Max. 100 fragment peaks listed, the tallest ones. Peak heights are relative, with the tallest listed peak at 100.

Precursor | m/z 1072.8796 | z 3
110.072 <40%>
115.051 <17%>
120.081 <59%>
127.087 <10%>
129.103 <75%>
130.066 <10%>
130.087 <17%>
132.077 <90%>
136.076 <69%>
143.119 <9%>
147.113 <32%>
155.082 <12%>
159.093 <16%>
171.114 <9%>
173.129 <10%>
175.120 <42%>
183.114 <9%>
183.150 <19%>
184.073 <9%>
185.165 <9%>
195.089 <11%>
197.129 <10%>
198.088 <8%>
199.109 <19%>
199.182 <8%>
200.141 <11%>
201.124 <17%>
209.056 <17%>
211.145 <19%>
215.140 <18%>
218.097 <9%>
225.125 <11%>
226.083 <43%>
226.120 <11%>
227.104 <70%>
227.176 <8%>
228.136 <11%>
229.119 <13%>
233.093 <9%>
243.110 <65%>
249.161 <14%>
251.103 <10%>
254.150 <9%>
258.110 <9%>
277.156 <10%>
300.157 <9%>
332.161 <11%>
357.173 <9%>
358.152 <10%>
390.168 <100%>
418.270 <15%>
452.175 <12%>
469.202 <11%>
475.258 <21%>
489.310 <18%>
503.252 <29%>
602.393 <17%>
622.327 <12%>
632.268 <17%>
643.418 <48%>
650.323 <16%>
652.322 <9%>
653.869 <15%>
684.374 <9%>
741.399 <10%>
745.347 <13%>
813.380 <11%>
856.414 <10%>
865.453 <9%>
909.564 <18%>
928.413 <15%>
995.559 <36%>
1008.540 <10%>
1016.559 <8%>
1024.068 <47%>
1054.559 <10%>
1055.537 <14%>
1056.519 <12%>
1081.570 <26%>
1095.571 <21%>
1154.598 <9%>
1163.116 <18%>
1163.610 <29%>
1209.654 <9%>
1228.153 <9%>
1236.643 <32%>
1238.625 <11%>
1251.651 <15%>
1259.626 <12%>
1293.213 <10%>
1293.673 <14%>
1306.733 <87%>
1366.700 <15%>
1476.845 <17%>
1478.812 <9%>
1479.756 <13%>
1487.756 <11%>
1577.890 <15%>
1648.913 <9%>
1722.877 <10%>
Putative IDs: {"NQPEYIFYDGPPFATGLPHYGHILAGTIK": 0.99}
Cleavages seen: 18 of 28
Matched peaks: int(PEY) = 390.168; y12 = 1306.733; y1-H2O = 129.103; Imm-Y = 136.076; b2 = 243.110; Imm-F = 120.081; y20++ = 1024.068; b2-NH3 = 226.083; Imm-H = 110.072; y19++ = 995.559; y23++ = 1236.643; y1 = 147.113; y22++ 13C = 1163.610; int(PEYI) = 503.252; y21++ = 1081.570; y9 = 909.564; y5 = 489.310; y22++ = 1163.116; y14 = 1476.845; y1-NH3 = 130.087; y6 = 602.393; y4-NH3++ = 201.124; b5 = 632.268; int(PEYIF) = 650.323; y12++ = 653.869; y15 = 1577.890; y4 = 418.270; b6 = 745.347; b4-NH3 = 452.175; b4 = 469.202; int(PEYIFY) = 813.380; y27++ = 1487.756; int(HYG) = 358.152; y22-NH3++ = 1154.598; y16 = 1648.913; y11 = 1209.654

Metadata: Protein digestion was performed with trypsin. Fragmentation was carried out by HCD.